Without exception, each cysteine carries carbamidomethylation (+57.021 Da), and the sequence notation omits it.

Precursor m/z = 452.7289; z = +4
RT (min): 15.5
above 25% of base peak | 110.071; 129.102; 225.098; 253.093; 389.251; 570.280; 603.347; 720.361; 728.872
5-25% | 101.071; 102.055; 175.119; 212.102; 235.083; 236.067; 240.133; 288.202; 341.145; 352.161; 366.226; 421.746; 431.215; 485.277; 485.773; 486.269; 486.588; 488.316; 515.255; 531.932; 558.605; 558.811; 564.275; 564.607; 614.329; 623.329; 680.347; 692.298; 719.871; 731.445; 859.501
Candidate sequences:
  VDHPNEEQQKDVTLR, almost certain
Error: +0.3 ppm
Protein: Fermitin family homolog 1 (FERMT1, Q9BQL6)
Residues: 18-32
Neutral mass: 1806.886 Da
What each peak is: 253.09 = DH internal, 728.87 = y_12^2+, 570.28 = y_14^3+, 603.35 = y_5, 389.25 = y_3, 225.10 = DH-28 internal, 110.07 = imm H, 720.36 = y_12-17^2+, 102.06 = imm E, 731.45 = y_6, 352.16 = b_3, 485.77 = y_8-17^2+, 488.32 = y_4, 485.28 = y_8-18^2+, 680.35 = y_11^2+, 175.12 = y_1, 288.20 = y_2, 859.50 = y_7, 101.07 = imm Q, 719.87 = y_12-18^2+, 692.30 = b_6, 531.93 = y_13^3+, 558.81 = y_9^2+, 614.33 = y_10-18^2+, 341.15 = PNE internal, 212.10 = PN internal, 366.23 = y_6^2+, 421.75 = y_7-17^2+, 623.33 = y_10^2+

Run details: Organism: Homo sapiens. The peptides result from digestion with trypsin. The peptide ions were fragmented by HCD.